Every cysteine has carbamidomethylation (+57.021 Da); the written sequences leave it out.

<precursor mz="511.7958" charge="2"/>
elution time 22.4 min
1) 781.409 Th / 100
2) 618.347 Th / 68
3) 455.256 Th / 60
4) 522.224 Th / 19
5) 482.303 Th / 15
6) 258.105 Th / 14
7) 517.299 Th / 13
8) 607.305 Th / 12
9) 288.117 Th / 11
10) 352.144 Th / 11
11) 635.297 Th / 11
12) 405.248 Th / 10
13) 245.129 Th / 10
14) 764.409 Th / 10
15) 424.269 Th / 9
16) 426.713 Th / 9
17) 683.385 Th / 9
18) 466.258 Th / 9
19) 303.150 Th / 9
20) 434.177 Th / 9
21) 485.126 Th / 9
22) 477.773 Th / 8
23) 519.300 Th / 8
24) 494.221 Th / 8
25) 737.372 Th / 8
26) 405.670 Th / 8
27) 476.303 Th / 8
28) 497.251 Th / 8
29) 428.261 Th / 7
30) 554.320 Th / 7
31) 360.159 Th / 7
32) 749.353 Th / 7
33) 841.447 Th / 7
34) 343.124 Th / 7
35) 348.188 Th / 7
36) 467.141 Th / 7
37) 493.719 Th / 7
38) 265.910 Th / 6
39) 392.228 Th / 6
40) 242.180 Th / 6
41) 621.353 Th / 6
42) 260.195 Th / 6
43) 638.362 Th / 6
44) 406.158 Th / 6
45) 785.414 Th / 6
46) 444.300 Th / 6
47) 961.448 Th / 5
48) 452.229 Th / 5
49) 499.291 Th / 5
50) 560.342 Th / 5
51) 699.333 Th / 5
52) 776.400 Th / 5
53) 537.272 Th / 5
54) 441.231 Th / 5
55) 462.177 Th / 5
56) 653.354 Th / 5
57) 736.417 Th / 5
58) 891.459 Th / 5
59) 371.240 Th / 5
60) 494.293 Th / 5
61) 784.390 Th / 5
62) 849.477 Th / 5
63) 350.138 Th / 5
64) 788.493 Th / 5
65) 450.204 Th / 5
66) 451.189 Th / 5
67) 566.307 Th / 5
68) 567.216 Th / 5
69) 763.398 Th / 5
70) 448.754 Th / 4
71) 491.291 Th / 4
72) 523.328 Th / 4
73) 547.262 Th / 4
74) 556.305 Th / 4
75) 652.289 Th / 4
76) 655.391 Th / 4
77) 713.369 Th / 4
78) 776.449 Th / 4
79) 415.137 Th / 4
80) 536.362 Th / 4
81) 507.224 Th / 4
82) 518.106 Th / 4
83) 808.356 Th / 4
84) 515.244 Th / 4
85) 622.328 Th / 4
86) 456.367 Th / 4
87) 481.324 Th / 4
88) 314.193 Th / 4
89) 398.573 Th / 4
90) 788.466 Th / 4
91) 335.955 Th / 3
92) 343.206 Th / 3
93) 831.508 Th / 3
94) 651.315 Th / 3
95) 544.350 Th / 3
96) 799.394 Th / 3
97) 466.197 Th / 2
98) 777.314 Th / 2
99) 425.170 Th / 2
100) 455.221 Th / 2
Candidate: LKYTADALK
Certainty: 98%
Modifications: none
Theoretical neutral mass: 1021.5808 Da
Matched intensity: 34%
Cleavages seen: 5 of 8
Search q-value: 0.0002
Taxon: Caulobacter vibrioides
Order taken from the database: A5-A7, L8-K9
Peak labels: 260.195: y2; 288.117: int. TAD; 405.248: b3; 455.256: y8(2+); 499.291: y5-H2O; 517.299: y5; 618.347: y6; 763.398: b7; 781.409: y7

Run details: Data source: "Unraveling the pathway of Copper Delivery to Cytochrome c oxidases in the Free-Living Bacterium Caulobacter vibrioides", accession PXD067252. The sample was obtained from Caulobacter vibrioides NA1000. Digestion of the proteins employed trypsin. Mass spectrometer used: timsTOF Pro.